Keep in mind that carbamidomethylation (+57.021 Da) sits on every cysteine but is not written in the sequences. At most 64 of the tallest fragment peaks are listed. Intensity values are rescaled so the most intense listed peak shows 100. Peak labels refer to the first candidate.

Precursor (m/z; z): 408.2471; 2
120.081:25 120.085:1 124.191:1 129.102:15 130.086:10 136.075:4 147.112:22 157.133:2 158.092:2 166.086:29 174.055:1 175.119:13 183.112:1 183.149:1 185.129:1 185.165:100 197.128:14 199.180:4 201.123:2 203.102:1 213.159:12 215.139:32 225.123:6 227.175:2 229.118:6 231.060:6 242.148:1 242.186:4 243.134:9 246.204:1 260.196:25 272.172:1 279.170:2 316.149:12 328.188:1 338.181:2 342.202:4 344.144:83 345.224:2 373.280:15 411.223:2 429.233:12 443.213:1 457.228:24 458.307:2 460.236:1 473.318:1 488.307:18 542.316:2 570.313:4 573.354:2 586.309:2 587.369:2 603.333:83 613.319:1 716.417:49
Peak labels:
m/z 129.102: y_1-H2O
m/z 130.086: y_1-NH3
m/z 147.112: y_1
m/z 185.165: a_2
m/z 199.180: LI-CO internal
m/z 201.123: IN[+0.9840]-CO internal
m/z 213.159: b_2
m/z 227.175: LI internal
m/z 229.118: IN[+0.9840] internal
m/z 231.060: N[+0.9840]D internal
m/z 242.186: y_2-H2O
m/z 260.196: y_2
m/z 328.188: b_3
m/z 342.202: DLI internal
m/z 344.144: IN[+0.9840]D internal
m/z 373.280: y_3
m/z 443.213: b_4
m/z 457.228: IN[+0.9840]DL internal
m/z 488.307: y_4
m/z 586.309: y_5-NH3
m/z 603.333: y_5
m/z 716.417: y_6
Candidate sequences:
1) VIN[+0.9840]DLIK - probable, 90%
2) VIN[+0.9840]DLLK - unlikely, 5%
The I/L forms fit the peaks equally well.
Monoisotopic mass: 814.4800 Da; Mass error: -0.5 ppm; Bond coverage: 6 of 6; Observed mass: 814.480 Da

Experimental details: Enzymatic digestion was performed using trypsin. Measurements were performed with Q Exactive HF as the instrument.